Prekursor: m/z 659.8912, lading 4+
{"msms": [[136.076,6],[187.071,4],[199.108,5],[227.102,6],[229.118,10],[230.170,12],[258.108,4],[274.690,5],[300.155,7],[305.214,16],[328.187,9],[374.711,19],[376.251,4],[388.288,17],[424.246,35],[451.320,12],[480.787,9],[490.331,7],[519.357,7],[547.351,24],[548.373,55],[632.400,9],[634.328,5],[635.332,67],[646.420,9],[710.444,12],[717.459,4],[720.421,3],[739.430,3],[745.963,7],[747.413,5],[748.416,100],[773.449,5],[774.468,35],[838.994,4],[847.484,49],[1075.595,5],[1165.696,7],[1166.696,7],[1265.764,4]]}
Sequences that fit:
#1 (+304.21)-AGSDLVLDAAVGGK(+304.21)PEPK(+304.21), probability 99%
Modifications: a TMTpro tag on the N-terminus, a TMTpro tag on K14 and a TMTpro tag on K18
Precursor mass error: -0.4 ppm
Explained intensity: 76%
Measured neutral mass: 2635.536 Da
Residues whose order the peaks leave open: G2-D4, V11-G12, G13-K14, P15-E16
Labelled peaks: int DA (187.071), int PE-CO (199.108), int PE (227.102), int DL (229.118), int DAA (258.108), y2²⁺ (274.690), int LDA (300.155), whole tag (305.214), int DLV (328.187), b1 (376.251), y1 (451.320), int GK(+304.21) (490.331), int GGK(+304.21) (547.351), y2 (548.373), y6²⁺ (632.400), b4 (635.332), int VGGK(+304.21) (646.420), y8²⁺ (710.444), a5 (720.421), y9²⁺ (745.963), b5 (748.416), y4 (774.468), y11²⁺ (838.994), b6 (847.484), b8 (1075.595)

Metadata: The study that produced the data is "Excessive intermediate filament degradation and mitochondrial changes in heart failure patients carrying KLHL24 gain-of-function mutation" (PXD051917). The sample derives from Homo sapiens. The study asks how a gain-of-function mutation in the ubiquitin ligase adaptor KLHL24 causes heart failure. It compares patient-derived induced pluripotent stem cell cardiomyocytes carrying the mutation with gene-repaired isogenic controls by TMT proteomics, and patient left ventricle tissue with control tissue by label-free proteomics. Protease used: trypsin. Tandem mass spectra were obtained on Orbitrap Exploris 480 by means of HCD fragmentation.